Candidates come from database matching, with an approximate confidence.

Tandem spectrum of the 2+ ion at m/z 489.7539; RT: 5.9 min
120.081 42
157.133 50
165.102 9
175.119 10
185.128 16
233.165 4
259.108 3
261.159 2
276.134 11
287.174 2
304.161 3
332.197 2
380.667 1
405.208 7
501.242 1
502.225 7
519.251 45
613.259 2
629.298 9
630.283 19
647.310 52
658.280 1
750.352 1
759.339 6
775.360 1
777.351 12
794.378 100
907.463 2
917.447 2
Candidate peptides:
- ALFQNTER | high
Mods: none
Formula: C42H67N13O14
Precursor error: +0.2 ppm
Intensity explained: 93%
Bonds covered: 7 of 7
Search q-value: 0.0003
Precursor neutral mass: 977.493 Da
Residues the ladder does not order: none
Peaks accounted for:
| m/z | ion |
|---|---|
| 794.378 | y6 |
| 647.310 | y5 |
| 157.133 | a2 |
| 519.251 | y4 |
| 120.081 | imm. F |
| 630.283 | y5-NH3 |
| 185.128 | b2 |
| 777.351 | y6-NH3 |
| 276.134 | FQ internal |
| 175.119 | y1 |
| 629.298 | y5-H2O |
| 405.208 | y3 |
| 502.225 | y4-NH3 |
| 233.165 | LF-CO internal |
| 304.161 | y2 |
| 907.463 | y7 |
| 261.159 | LF internal |
| 332.197 | b3 |
| 501.242 | y4-H2O |

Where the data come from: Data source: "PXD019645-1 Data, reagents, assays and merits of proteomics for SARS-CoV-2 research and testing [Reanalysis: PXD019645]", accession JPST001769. Digest: trypsin. Measured on Orbitrap Fusion Lumos.